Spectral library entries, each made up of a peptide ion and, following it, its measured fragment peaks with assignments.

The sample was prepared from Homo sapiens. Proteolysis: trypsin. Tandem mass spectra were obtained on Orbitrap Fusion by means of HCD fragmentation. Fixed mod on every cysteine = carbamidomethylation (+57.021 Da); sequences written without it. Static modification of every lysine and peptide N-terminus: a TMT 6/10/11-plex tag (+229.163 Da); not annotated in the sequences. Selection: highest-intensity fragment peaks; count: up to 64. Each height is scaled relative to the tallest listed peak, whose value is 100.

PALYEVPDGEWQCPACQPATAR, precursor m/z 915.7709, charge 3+
BEGIN PEAKS
132.081 6,
133.043 10 C(cam) immonium,
136.075 5 Y immonium,
141.102 7 int PA-CO,
146.092 5,
159.091 69 W immonium,
169.097 7 int PA,
170.060 7,
175.118 21 y1,
187.087 4,
204.112 7,
213.086 10 int PD,
226.250 4,
226.282 10,
230.169 14 cleaved tag,
246.156 9 y2,
270.108 15 int PDG,
270.144 3 int PAT,
289.096 10 int QC,
298.118 11,
315.144 10 int WQ,
329.127 16 int CPA,
341.180 4 int PATA,
346.154 5,
347.203 6 y3,
353.145 4,
371.156 9,
381.139 4,
398.258 16 b2,
399.150 24 int PDGE,
418.238 3 y4,
457.186 8 int QCPA,
483.349 5 a3,
486.238 4 y9++,
486.742 4 y9++ isotope,
498.266 8 y5-NH3,
511.343 31 b3,
515.292 43 y5,
557.236 5,
585.230 5 int PDGEW,
617.220 4,
626.326 4 y6-NH3,
643.352 8 y6,
646.411 4 a4,
674.406 29 b4,
713.290 5 int PDGEWQ,
775.454 13 a5,
802.439 6,
803.451 100 b5,
805.444 6,
874.420 7 y8,
874.521 7 a6,
902.516 69 b6,
954.452 3 y9-NH3,
971.471 81 y9,
1114.602 9 b8,
1115.584 5,
1131.502 37 y10,
1171.622 3 b9,
1242.522 9 y11-NH3,
1259.552 12 y11,
1272.663 5 a10,
1300.661 24 b10,
1445.632 4 y12
END PEAKS
Confidence: 0.99

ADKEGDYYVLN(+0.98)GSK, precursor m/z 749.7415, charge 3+
BEGIN PEAKS
136.075 20 Y immonium,
173.149 4,
175.119 13,
176.159 4,
188.159 4,
226.270 7,
230.170 57 cleaved tag,
248.181 7,
301.207 4 b1,
376.275 17 y1,
388.212 5,
416.233 16 b2,
444.750 3,
451.772 6 b4++,
463.307 9 y2,
489.277 6,
489.803 6,
501.802 5,
505.318 4,
518.293 6,
520.328 65 y3,
532.824 5,
537.293 8,
537.794 100 b6++,
546.826 13,
589.350 4,
605.328 13,
614.360 6,
618.329 6 y4-NH3,
619.326 42 b7++,
628.359 4,
635.355 60 y4,
637.349 3,
652.384 8,
659.350 4 int DKEG,
686.860 42,
700.358 6,
700.857 59 b8++,
736.396 9,
775.414 7,
806.933 5 b10++,
847.510 10 y6,
864.448 8 b11++,
888.498 5,
916.475 5,
917.458 7,
920.471 4,
987.565 5,
994.483 10,
1010.568 4 y7,
1045.041 3,
1045.550 10,
1074.583 13 b6,
1173.630 7 y8,
1215.575 3,
1237.641 6 b7,
1243.594 4,
1244.573 4,
1343.661 4,
1345.680 5 y10,
1372.718 4 a8,
1400.699 8 b8,
1499.765 4 b9,
1570.746 4
END PEAKS
Confidence: 0.99